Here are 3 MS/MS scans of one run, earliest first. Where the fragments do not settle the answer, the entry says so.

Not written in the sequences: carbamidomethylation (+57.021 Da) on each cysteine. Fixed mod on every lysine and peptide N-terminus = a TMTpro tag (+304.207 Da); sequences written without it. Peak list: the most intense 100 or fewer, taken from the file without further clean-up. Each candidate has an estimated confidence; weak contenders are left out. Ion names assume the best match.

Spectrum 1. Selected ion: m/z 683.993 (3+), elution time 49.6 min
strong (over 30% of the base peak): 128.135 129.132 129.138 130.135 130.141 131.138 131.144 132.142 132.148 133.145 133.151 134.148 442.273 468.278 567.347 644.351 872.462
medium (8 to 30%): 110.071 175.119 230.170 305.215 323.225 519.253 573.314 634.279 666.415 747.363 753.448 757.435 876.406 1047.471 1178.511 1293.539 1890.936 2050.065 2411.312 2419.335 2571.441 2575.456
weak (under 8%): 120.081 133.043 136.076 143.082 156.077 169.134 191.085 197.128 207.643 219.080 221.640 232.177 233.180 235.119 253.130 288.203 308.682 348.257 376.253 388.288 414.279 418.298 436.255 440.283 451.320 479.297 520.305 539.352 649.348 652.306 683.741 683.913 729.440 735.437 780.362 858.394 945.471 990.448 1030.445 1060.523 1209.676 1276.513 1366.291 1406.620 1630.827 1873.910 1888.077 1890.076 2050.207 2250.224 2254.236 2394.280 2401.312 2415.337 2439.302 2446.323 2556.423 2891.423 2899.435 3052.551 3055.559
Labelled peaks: 175.12 (y1) | 519.25 (y4) | 634.28 (y5) | 747.36 (y6) | 876.41 (y7) | 990.45 (y8) | 1047.47 (y9) | 1178.51 (y10) | 1293.54 (y11) | 1406.62 (y12) | 442.27 (b1) | 221.64 (b1++) | 573.31 (b2) | 644.35 (b3) | 757.44 (b4) | 872.46 (b5) | 1060.52 (b7) | 652.31 (b9++) | 858.39 (y7-H2O) | 1030.45 (y9-NH3) | 1276.51 (y11-NH3) | 414.28 (a1) | 729.44 (a4) | 110.07 (imm. H) | 305.22 (intact tag) | 128.14 (reporter ion) | 129.13 (reporter ion) | 129.14 (reporter ion) | 130.14 (reporter ion) | 130.14 (reporter ion) | 131.14 (reporter ion) | 131.14 (reporter ion) | 132.14 (reporter ion) | 132.15 (reporter ion) | 133.15 (reporter ion) | 133.15 (reporter ion) | 134.15 (reporter ion)
Interpretation: HMALDMGNEIDTQN[Deamidated]R
How sure: probable, 95%
Molecular formula: C77[13C]7H137N23[15N]2O30S2
Monoisotopic mass: 2048.9580 Da

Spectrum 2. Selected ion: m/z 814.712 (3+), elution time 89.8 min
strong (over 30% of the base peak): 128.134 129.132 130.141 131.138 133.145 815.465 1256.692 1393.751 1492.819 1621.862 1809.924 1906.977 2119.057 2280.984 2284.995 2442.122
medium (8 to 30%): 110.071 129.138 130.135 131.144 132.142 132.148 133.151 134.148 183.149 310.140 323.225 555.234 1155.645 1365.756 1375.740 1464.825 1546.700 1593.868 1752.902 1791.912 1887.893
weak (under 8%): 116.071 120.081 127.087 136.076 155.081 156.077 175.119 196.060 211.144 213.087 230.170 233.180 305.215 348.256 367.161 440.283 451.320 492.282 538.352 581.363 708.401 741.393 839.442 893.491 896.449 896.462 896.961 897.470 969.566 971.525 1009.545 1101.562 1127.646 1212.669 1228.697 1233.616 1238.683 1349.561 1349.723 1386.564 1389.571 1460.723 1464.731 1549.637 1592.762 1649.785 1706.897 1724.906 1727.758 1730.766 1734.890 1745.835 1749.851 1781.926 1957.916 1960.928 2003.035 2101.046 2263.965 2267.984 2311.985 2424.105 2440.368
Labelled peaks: no assignments
Interpretation: none found

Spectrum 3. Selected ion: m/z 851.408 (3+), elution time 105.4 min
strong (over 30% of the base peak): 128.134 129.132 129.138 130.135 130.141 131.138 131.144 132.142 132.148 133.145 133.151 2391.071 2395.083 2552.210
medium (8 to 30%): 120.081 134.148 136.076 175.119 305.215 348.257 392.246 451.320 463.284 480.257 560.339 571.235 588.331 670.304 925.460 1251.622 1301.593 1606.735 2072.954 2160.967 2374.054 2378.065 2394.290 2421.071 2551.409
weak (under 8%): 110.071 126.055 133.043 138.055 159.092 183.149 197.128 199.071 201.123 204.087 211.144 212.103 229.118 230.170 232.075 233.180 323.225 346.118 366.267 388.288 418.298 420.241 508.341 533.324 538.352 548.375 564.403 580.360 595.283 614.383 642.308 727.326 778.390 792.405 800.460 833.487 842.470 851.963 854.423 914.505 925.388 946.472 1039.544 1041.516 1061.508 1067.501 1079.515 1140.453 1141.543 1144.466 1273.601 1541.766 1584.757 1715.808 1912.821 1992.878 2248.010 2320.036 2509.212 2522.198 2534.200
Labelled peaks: 175.12 (y1) | 480.26 (y4) | 595.28 (y5) | 1067.50 (y9) | 1251.62 (y11) | 1606.74 (y14) | 1992.88 (y18) | 2160.97 (y20) | 392.25 (b1) | 560.34 (b3) | 946.47 (b7) | 1301.59 (b10) | 1715.81 (b14) | 2072.95 (b17) | 1273.60 (a10) | 2552.21 (parent) | 120.08 (imm. F) | 305.22 (intact tag) | 128.13 (reporter ion) | 129.13 (reporter ion) | 129.14 (reporter ion) | 130.14 (reporter ion) | 130.14 (reporter ion) | 131.14 (reporter ion) | 131.14 (reporter ion) | 132.14 (reporter ion) | 132.15 (reporter ion) | 133.15 (reporter ion) | 133.15 (reporter ion) | 134.15 (reporter ion)
Interpretation: SPAPSSDFADAITELEDAFSR with a sodium ion in place of a proton (+21.982 Da); the site is not settled
How sure: uncertain, 40%

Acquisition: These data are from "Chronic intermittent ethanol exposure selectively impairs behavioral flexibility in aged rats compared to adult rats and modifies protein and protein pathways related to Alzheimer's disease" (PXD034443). The biological material was derived from Rattus norvegicus. Conditions of this sample: material: hippocampus; time: aged (70 weeks old at start); tmt mix: ethanol gavage and water gavage rats; fraction: 16. Enzymatic digestion was performed using trypsin. The experiment used Q Exactive HF as its mass spectrometer.